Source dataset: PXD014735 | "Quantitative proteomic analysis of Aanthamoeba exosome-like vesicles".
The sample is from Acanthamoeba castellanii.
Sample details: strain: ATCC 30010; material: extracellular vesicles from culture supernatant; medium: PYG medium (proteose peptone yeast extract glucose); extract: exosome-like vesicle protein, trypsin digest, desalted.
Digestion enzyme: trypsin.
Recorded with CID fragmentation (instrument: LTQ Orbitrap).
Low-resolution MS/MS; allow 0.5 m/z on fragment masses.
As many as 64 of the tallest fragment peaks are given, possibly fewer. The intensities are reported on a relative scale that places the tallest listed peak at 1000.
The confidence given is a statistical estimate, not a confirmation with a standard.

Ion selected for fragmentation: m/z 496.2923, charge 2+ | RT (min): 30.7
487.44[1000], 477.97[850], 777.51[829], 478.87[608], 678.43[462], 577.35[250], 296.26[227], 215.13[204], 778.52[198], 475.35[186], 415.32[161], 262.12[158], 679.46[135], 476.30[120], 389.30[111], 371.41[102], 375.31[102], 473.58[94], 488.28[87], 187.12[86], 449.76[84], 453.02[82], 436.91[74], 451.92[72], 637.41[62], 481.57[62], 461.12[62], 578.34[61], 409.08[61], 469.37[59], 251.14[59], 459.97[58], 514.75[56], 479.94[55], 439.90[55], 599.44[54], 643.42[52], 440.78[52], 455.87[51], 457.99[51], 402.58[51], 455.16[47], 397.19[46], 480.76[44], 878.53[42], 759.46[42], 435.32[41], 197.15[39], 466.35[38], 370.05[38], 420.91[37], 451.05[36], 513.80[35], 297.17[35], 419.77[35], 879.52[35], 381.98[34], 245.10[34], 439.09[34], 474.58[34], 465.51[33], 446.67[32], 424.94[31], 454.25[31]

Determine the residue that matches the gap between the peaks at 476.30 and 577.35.
The gap amounts to 101.05; the matching residue is threonine (T) at residue mass 101.05.

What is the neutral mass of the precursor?
Neutral mass = 2 × (m/z − 1.00728) = 990.570 Da.

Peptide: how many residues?
Residues: 9.

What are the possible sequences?
LTVTTTLSR
Confidence: 0.99
Could also be: nothing close

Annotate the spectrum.
187.12: a2 | 197.15: b2-H2O | 215.13: b2 | 262.12: y2 | 296.26: b3-H2O | 375.31: y3 | 389.30: y7^2+ | 397.19: b4-H2O | 415.32: b4 | 476.30: y4 | 487.44: precursor-H2O^2+ | 577.35: y5 | 578.34: y5 isotope | 599.44: b6-H2O | 678.43: y6 | 679.46: y6 isotope | 759.46: y7-H2O | 777.51: y7 | 778.52: y7 isotope | 878.53: y8

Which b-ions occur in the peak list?
b2 and b4.

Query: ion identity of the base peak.
What appears at m/z 487.44 is precursor-H2O^2+, namely the whole peptide after loss of water.

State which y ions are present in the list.
y2, y3, y4, y5, y6, y7 and y8.

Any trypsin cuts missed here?
No site was missed.